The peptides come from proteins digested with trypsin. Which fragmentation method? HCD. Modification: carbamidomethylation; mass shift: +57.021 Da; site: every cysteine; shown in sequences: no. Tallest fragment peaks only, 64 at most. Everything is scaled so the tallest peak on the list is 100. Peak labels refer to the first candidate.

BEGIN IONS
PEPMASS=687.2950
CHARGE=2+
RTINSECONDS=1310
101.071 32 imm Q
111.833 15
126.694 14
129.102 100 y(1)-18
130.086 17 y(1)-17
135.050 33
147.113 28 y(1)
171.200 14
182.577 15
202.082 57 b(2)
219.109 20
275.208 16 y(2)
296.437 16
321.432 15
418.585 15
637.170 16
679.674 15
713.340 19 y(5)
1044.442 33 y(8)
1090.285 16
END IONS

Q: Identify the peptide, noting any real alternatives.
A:
1) SNQESDCMFKK | firm, 99%

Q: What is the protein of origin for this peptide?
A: Glycerol-3-phosphate phosphatase (Pgp, Q8CHP8), residues 291 to 301.